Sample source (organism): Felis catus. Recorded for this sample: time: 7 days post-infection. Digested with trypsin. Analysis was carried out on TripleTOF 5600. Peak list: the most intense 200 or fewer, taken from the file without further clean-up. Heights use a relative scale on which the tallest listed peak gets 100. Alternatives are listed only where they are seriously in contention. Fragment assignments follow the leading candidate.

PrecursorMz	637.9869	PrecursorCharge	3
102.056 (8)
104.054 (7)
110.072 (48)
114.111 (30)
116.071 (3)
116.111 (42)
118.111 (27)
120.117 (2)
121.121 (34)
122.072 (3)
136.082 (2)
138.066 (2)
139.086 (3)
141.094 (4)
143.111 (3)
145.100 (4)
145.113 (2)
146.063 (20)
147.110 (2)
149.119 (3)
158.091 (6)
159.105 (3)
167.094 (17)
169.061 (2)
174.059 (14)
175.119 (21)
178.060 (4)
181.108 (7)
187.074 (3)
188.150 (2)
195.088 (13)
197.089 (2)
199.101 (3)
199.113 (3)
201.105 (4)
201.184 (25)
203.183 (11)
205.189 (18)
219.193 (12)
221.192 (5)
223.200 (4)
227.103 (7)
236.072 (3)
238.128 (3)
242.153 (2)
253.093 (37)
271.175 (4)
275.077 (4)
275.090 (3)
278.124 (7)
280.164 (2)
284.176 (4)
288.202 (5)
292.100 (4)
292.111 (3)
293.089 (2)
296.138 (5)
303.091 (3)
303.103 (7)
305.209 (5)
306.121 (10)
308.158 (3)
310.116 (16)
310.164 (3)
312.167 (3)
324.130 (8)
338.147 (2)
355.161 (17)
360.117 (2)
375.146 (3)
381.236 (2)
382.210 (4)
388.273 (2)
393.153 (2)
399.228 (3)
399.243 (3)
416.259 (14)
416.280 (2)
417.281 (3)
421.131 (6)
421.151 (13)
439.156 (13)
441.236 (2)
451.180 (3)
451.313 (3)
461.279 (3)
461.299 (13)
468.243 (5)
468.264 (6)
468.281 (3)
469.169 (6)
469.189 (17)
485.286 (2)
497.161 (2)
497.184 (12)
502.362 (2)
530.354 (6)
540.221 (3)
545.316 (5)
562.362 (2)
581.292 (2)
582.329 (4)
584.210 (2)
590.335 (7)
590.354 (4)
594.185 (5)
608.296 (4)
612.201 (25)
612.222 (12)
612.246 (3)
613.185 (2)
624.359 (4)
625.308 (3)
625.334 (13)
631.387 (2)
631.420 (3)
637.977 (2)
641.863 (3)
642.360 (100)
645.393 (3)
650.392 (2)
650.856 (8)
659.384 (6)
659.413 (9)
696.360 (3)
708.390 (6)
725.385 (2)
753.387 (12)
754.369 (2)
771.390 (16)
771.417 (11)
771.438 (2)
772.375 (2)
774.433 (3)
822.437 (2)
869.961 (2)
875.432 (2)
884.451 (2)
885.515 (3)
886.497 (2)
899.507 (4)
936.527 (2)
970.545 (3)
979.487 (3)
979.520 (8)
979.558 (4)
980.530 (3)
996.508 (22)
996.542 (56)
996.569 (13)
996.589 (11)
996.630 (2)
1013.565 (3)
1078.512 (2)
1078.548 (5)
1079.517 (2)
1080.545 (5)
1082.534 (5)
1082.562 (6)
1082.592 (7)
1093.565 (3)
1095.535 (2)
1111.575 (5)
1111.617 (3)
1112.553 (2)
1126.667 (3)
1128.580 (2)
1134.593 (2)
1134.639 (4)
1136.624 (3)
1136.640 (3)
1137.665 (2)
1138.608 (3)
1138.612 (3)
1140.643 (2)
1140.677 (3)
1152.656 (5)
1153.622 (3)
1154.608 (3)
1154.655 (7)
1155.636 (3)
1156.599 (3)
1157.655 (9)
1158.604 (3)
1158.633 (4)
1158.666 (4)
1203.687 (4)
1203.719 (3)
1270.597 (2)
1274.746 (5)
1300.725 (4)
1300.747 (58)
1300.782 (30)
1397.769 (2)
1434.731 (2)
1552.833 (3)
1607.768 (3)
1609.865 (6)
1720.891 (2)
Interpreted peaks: 175.119: y1 +R; 288.202: y2 +L; 416.259: y3 +Q; 642.360: y5 +PE; 771.390: y6 +E; 1203.687: y7 +K(+304.21); 1300.747: y8 +P; 708.390: y9++ +D; 1552.833: y10 +H; 1609.865: y11 +G; 869.961: y12++ +E; 174.059: b1 +(+42.01)-M; 303.103: b2 +E; 360.117: b3 +G; 497.184: b4 +H; 612.201: b5 +D; 1270.597: b8 +PK(+304.21)E; 158.091: y1-NH3; 271.175: y2-NH3; 399.228: y3-NH3; 624.359: y5-H2O; 625.334: y5-NH3; 753.387: y6-H2O; 754.369: y6-NH3; 641.863: y8-H2O++; 1397.769: y9-H2O; 1720.891: y12-H2O; 594.185: b5-H2O; 146.063: a1; 584.210: a5; 306.121: internal EGH-H2O; 324.130: internal EGH; 355.161: internal PEQ; 439.156: internal EGHD; 468.243: internal PEQL; 102.056: immonium E; 104.054: immonium M; 110.072: immonium H; 305.209: whole tag; 114.111: tag reporter; 116.111: tag reporter; 118.111: tag reporter; 120.117: tag reporter; 121.121: tag reporter
Candidate peptides:
1) (+42.01)-MEGHDPK(+304.21)EPEQLR (0.99)
Mods: acetylation on the N-terminus and an iTRAQ 8-plex tag on K7
Elemental formula: C74[13C]7H130N23[15N]O27S
Monoisotopic mass: 1910.9463 Da
Backbone bonds with an ion: 11 of 12
From protein: RRM domain-containing protein (HNRNPA3, A0ABI7ZIB6)
Residues: 1-13
Measured neutral mass: 1910.939 Da
Order taken from the database: P9-E10